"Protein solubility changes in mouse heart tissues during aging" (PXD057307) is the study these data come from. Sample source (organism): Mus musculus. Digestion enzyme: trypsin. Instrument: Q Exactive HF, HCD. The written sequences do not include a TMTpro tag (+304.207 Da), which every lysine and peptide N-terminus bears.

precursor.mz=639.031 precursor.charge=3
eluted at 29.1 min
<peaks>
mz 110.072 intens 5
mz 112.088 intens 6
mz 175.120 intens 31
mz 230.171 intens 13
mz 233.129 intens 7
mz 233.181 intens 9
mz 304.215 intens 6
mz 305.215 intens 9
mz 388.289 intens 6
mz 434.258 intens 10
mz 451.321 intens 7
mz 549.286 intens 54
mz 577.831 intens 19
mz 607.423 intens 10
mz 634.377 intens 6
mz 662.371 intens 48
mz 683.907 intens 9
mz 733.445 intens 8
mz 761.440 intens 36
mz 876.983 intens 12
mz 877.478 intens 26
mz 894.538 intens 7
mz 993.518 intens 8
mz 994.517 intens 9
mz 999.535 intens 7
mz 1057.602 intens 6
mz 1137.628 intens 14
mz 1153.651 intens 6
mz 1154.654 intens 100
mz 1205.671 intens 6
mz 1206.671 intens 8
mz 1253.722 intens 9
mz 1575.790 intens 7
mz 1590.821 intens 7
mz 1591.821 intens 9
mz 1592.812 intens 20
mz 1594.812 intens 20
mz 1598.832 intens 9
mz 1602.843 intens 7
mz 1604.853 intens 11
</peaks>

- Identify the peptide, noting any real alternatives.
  {"EDLVPYTGEKR": 0.99}

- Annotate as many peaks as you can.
  175.12 is y1; 607.42 is y2; 304.22 is y2²⁺; 894.54 is y5; 1057.60 is y6; 1154.65 is y7; 577.83 is y7²⁺; 1253.72 is y8; 683.91 is y9²⁺; 434.26 is b1; 549.29 is b2; 662.37 is b3; 761.44 is b4; 1137.63 is y7-NH3; 634.38 is a3; 733.45 is a4; 112.09 is imm. R-NH3; 305.22 is cleaved tag